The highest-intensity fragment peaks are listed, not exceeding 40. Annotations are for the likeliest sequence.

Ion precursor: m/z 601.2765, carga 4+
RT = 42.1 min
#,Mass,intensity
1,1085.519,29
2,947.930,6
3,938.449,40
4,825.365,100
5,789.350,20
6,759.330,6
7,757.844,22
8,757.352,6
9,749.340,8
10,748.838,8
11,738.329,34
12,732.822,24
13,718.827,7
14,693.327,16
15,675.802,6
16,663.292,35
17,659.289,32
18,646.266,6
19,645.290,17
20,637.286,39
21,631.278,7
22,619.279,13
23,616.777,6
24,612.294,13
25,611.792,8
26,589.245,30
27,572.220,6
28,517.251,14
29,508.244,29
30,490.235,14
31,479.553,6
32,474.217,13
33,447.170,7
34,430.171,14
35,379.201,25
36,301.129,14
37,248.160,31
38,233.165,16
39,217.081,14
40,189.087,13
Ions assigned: 248.160 [y2 +TK]; 379.201 [y3 +M]; 508.244 [y4 +E]; 637.286 [y5 +E]; 738.329 [y6 +T]; 825.365 [y7 +S]; 938.449 [y8 +I]; 1085.519 [y9 +F]; 611.792 [y10^2 +H]; 693.327 [y11^2 +Y]; 757.844 [y12^2 +E]; 474.217 [b4]; 589.245 [b5 +D]; 646.266 [b6 +G]; 659.289 [b10^2]; 732.822 [b11^2 +F]; 947.930 [b15^2]; 490.235 [y4-18]; 619.279 [y5-18]; 748.838 [y12-18^2]; 572.220 [b5-17]; 189.087 [int. ST]; 217.081 [int. SE]; 301.129 [int. YH]; 430.171 [int. EYH]; 447.170 [int. STEE]; 749.340 [y12-18^2 iso1]
Plausible peptides: {"KSEEDGK(+114.04)EYHFISTEEMTK": "99%"}
Modified residues: a diglycine remnant of ubiquitin on K7; Precursor error: +1.0 ppm; Species: Mus musculus

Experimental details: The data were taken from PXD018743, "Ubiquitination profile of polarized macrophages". Origin (species): Mus musculus. Experimental condition: material: macrophages; treatment: lipopolysaccharide; extract: K-ε-GG ubiquitin remnant peptide enrichment. Proteolytic enzyme: trypsin. Fragmentation: HCD; instrument: Q Exactive.